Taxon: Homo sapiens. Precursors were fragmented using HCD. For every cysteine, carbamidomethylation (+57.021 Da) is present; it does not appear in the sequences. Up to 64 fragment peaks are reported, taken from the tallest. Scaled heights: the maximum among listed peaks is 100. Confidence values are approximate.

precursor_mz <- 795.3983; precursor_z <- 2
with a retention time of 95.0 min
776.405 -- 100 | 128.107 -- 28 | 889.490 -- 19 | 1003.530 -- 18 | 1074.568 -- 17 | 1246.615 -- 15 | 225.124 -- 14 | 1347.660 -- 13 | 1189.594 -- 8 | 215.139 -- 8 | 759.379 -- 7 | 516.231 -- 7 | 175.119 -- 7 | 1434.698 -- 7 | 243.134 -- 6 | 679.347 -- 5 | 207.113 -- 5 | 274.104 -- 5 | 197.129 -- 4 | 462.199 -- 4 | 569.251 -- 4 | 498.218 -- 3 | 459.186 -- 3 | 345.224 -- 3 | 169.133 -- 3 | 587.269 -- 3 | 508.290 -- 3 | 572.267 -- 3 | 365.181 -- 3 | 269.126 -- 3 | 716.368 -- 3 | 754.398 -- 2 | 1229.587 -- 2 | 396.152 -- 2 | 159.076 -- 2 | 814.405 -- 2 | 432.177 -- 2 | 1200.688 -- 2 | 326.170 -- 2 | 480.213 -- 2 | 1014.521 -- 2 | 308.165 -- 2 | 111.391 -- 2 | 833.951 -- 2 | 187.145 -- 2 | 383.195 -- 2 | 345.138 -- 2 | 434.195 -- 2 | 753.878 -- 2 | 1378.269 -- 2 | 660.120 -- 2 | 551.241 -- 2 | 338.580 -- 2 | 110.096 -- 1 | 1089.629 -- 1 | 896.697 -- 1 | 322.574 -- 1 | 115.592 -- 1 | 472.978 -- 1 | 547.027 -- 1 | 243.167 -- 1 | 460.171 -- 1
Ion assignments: [(128.11, "a1"), (159.08, "int TG"), (175.12, "y1"), (215.14, "a2"), (225.12, "b2-H2O"), (243.13, "b2"), (269.13, "int PGN"), (274.10, "int TGD"), (326.17, "b3-H2O"), (345.14, "int TGDA"), (345.22, "y3"), (383.20, "b4-H2O"), (498.22, "b5-H2O"), (508.29, "y4"), (516.23, "b5"), (569.25, "b6-H2O"), (587.27, "b6"), (679.35, "y6"), (759.38, "y7-NH3"), (776.41, "y7"), (889.49, "y8"), (1003.53, "y9"), (1074.57, "y10"), (1189.59, "y11"), (1229.59, "y12-NH3"), (1246.62, "y12"), (1347.66, "y13"), (1434.70, "y14")]
Possible peptides:
  (+42.01)-LSTGDANLPGNYGLR	99%
PTMs: acetylation on the N-terminus
Molecular formula: C68H108N20O24
Precursor mass error: -1.6 ppm
Protein match: Bile salt-activated lipase (CEL, P19835)
Taxon: Homo sapiens
Observed mass: 1588.782 Da
Residues whose order the peaks leave open: G10-N11, G13-L14